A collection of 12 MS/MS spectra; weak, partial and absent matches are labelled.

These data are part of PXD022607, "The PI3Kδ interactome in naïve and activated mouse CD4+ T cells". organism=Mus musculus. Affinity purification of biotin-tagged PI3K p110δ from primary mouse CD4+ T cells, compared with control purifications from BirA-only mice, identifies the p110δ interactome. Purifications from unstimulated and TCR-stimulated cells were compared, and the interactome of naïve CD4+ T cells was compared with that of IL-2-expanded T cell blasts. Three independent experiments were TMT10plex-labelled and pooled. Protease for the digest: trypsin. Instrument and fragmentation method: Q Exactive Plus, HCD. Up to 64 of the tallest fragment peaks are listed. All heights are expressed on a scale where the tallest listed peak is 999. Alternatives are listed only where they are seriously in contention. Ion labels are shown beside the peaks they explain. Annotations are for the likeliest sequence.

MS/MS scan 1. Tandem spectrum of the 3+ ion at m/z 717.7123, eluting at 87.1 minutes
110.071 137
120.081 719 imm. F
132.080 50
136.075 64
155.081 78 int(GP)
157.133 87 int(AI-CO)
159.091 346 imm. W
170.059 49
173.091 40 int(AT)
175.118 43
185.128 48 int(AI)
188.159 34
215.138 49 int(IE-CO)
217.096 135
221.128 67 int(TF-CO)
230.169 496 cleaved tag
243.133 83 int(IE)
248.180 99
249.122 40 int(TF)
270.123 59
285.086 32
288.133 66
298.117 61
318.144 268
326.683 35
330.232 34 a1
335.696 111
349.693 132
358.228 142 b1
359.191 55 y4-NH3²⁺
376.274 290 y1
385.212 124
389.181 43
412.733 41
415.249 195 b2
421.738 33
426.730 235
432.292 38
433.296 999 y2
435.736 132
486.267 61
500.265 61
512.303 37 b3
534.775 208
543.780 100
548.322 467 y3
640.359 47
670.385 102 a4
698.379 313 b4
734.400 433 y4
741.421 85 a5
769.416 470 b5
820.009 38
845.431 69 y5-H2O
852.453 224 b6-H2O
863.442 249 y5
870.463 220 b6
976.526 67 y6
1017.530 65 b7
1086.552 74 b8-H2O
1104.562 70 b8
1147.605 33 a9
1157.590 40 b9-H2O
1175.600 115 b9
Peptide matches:
* [TMT6plex]-QGPWATFSAIEWDGK[TMT6plex] [99%]
Chemical formula: C95[13C]8H149N21[15N]2O27 | Monoisotopic mass: 2150.1202 Da | Explained intensity: 73% | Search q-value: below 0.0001

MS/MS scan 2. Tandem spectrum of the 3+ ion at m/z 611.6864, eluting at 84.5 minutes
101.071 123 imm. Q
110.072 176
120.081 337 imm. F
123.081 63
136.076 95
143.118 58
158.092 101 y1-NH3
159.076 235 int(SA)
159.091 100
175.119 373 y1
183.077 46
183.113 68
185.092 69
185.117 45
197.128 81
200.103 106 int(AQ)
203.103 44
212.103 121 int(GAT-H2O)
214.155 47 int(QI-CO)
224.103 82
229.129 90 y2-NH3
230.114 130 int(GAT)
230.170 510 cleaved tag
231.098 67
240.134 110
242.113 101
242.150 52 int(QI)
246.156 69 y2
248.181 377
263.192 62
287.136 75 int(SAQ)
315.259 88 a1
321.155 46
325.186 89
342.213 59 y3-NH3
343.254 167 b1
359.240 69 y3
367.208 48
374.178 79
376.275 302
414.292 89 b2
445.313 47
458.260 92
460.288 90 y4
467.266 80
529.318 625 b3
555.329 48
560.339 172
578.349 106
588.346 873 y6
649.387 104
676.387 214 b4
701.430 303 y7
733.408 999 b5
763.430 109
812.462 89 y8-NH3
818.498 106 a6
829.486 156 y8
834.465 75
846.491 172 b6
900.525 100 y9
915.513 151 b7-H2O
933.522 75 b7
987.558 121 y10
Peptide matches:
* [TMT6plex]-LADFGISAQIGATLAR [99%]
Chemical formula: C79[13C]4H138N21[15N]O24 | Monoisotopic mass: 1832.0359 Da | Explained intensity: 69% | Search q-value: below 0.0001

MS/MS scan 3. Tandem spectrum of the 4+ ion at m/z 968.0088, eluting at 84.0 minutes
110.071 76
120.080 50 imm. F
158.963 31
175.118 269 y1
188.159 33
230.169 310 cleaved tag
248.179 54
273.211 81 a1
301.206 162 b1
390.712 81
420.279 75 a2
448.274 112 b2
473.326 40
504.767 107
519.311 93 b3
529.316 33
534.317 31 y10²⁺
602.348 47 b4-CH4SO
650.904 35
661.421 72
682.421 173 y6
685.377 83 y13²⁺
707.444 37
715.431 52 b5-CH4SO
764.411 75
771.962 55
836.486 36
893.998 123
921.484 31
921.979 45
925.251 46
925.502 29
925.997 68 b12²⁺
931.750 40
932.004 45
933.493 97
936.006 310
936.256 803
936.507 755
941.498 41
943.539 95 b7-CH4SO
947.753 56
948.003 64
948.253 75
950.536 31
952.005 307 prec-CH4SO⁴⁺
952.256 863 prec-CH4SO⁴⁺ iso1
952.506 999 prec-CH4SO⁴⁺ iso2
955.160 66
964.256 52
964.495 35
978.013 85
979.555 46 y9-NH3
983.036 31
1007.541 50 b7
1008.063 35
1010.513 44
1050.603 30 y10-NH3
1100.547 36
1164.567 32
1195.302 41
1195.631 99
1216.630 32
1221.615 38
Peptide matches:
* [TMT6plex]-AFAM[Oxidation]IIDK[TMT6plex]LEEDINSSM[Oxidation]TNSTAASRPPVTLR [90%]
Chemical formula: C160[13C]8H280N42[15N]2O55S2 | Monoisotopic mass: 3868.0116 Da | Explained intensity: 50% | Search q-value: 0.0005

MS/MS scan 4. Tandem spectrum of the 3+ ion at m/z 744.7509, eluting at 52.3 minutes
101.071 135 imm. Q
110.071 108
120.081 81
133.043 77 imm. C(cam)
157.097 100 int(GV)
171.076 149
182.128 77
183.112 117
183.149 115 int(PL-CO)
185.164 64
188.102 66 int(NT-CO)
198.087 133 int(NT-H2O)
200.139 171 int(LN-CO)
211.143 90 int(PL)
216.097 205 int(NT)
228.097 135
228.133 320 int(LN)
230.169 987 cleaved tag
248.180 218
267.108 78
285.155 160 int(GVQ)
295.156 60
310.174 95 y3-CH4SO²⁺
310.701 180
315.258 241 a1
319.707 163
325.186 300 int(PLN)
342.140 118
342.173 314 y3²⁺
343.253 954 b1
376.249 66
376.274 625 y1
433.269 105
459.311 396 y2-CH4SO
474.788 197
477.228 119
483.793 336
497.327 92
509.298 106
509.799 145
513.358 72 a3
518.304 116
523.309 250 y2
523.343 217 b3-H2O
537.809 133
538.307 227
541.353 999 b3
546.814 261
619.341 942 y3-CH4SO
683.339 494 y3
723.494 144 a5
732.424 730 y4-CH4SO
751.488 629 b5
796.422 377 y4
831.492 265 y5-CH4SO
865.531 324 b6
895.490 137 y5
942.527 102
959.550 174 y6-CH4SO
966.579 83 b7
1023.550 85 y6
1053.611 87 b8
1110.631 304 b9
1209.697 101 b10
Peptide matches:
* [TMT6plex]-IPTPLNTSGVQVIC[Carbamidomethyl]M[Oxidation]K[TMT6plex] [99%]
Chemical formula: C92[13C]8H172N22[15N]2O28S2 | Monoisotopic mass: 2231.2423 Da | Explained intensity: 77% | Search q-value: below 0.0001

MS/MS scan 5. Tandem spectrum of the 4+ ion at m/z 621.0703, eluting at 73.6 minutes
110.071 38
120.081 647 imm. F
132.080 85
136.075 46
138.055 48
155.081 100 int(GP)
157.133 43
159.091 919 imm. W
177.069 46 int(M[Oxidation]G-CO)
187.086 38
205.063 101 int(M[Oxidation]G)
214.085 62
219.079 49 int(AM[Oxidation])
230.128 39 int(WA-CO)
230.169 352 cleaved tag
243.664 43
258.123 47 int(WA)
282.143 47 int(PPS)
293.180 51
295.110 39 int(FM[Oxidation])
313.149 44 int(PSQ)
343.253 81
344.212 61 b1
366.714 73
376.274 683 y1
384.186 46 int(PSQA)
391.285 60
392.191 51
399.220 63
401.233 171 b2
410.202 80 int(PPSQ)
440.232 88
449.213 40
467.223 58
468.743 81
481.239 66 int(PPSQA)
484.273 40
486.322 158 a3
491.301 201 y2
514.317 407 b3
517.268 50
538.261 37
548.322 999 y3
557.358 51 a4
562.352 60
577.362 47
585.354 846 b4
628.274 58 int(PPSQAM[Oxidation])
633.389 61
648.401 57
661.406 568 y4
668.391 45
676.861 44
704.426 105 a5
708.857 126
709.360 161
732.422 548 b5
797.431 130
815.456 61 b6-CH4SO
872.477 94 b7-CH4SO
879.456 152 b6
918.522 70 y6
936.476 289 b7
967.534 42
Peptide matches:
* [TMT6plex]-NGIAFM[Oxidation]GPPSQAM[Oxidation]WALGDK[TMT6plex] [99%]
Chemical formula: C105[13C]8H175N25[15N]2O31S2 | Monoisotopic mass: 2480.2598 Da | Explained intensity: 81% | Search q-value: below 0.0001

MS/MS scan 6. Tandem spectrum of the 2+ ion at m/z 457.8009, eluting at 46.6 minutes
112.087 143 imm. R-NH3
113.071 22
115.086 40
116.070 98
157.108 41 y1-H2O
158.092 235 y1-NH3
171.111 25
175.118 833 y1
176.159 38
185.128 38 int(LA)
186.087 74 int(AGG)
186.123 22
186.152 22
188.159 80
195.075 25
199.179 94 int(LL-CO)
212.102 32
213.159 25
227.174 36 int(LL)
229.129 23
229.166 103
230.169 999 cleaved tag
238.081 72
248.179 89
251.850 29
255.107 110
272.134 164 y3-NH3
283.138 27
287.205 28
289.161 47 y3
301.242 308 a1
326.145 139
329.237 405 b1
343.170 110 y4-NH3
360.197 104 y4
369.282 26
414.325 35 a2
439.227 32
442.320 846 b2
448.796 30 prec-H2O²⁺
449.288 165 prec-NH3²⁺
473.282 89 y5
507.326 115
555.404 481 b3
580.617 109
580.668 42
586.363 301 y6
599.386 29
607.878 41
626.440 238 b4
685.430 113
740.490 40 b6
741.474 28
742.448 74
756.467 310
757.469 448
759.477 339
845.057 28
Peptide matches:
* [TMT6plex]-VLLAGGR [60%]
* [TMT6plex]-VLALGGR [5%]
* another sequence or form [35%]
The peaks leave doubt about the order of one residue pair.

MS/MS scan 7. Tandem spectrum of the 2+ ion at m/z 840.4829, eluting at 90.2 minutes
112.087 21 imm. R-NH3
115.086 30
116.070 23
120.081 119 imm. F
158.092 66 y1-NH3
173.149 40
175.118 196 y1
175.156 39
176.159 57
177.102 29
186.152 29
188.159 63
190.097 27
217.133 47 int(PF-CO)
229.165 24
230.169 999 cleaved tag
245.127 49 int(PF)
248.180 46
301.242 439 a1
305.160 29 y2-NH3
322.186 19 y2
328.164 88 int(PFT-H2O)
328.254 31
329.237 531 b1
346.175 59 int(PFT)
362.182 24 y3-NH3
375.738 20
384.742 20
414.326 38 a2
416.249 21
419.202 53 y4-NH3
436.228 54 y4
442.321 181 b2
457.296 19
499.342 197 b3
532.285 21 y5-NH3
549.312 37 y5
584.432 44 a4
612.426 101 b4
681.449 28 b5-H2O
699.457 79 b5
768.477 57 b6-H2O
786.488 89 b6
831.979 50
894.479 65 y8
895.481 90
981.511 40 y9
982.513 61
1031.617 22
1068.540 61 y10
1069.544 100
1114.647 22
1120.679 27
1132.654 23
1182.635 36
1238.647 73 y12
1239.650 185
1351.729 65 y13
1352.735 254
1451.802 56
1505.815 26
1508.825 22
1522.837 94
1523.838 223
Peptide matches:
* [TMT6plex]-VLGLSSPFTLGGFR [99%]
Chemical formula: C76[13C]4H127N18[15N]O20 | Monoisotopic mass: 1678.9609 Da | Explained intensity: 69% | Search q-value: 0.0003

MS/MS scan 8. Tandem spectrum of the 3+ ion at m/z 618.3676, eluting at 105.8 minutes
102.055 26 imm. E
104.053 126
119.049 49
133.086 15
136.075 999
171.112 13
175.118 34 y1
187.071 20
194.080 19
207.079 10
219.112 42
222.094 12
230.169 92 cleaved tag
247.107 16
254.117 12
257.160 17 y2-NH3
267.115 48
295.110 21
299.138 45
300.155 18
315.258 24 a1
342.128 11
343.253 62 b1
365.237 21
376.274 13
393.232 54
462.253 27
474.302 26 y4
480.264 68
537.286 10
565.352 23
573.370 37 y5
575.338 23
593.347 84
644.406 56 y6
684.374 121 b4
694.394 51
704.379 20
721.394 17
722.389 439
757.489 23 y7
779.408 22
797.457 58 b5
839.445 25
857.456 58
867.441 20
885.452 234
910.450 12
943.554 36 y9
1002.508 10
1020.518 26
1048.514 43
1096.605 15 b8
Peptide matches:
* [TMT6plex]-IPEDILGEIAVSIVR [90%]
Chemical formula: C81[13C]4H146N19[15N]O25 | Monoisotopic mass: 1852.0873 Da | Explained intensity: 18% | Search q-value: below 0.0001

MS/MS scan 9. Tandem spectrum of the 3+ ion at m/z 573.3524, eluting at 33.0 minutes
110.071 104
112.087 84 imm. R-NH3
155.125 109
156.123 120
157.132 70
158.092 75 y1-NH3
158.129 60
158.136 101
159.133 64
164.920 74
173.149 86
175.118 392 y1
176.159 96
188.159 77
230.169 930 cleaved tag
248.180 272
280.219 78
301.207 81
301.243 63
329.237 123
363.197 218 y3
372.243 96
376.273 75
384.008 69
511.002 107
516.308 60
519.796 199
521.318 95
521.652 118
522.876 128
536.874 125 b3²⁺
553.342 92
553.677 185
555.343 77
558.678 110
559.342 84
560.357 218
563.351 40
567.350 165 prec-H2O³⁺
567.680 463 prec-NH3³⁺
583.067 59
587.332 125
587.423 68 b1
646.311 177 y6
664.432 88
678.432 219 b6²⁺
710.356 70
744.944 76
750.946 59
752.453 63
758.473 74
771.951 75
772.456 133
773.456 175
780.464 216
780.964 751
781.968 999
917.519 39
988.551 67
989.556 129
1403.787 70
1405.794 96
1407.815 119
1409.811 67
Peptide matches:
* [TMT6plex]-K[TMT6plex]QK[TMT6plex]PGETSR [90%]
Chemical formula: C66[13C]12H135N18[15N]3O21 | Monoisotopic mass: 1717.0455 Da | Explained intensity: 30% | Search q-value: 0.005

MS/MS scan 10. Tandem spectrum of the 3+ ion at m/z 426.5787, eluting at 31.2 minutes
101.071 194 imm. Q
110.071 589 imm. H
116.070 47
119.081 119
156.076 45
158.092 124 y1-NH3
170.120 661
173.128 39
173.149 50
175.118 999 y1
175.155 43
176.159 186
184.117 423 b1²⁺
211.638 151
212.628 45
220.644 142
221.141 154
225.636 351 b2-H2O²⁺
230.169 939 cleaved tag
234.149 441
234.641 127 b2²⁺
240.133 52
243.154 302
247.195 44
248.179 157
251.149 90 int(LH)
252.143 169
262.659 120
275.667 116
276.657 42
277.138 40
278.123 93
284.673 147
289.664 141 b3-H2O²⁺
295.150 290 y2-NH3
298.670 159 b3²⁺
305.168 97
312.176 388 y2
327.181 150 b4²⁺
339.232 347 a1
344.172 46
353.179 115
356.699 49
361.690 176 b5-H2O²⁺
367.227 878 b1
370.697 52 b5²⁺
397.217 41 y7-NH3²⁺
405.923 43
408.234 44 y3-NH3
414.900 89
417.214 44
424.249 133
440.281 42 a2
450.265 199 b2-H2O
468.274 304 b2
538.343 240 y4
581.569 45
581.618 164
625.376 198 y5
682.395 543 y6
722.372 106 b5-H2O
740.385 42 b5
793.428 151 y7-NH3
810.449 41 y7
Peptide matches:
* [TMT6plex]-HTQGSLLHR [99%]
Chemical formula: C52[13C]4H93N18[15N]O15 | Monoisotopic mass: 1276.7203 Da | Explained intensity: 66% | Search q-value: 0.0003

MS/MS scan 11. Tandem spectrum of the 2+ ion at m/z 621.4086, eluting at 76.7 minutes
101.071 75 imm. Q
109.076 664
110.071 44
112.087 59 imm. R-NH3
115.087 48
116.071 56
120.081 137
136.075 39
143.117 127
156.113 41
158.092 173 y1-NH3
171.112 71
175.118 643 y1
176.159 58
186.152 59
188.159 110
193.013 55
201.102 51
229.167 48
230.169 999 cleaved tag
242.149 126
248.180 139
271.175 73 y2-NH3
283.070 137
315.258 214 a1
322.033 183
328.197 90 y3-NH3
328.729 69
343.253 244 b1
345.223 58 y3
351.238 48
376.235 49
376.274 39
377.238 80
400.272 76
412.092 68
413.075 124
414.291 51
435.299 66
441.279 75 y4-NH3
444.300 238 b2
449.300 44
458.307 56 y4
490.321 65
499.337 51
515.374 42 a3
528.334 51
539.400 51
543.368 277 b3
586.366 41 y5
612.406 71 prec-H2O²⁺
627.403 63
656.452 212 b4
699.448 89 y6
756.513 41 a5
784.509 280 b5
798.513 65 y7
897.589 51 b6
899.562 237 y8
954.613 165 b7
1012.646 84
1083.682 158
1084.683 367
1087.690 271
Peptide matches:
* [TMT6plex]-LTVLQLGIR [99%]
Chemical formula: C54[13C]4H105N14[15N]O14 | Monoisotopic mass: 1240.8070 Da | Explained intensity: 53% | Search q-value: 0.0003

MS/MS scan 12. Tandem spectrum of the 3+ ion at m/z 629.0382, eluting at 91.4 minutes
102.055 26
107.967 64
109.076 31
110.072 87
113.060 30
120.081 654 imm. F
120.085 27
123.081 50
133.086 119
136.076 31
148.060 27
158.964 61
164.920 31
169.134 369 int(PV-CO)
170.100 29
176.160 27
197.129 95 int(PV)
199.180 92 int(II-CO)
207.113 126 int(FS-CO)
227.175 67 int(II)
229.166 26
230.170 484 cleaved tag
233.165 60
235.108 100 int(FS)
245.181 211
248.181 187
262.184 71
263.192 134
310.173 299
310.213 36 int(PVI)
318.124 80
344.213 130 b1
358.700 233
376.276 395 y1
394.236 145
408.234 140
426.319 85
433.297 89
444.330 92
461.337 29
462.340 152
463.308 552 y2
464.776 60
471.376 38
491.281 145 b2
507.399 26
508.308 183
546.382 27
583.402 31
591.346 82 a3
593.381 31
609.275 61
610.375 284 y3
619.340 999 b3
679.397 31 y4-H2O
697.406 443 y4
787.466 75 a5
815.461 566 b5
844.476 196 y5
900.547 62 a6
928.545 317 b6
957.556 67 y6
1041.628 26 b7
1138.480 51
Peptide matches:
* [TMT6plex]-NFQPVIIFSFSK[TMT6plex] [99%]
Chemical formula: C86[13C]8H143N17[15N]2O21 | Monoisotopic mass: 1884.0915 Da | Explained intensity: 67% | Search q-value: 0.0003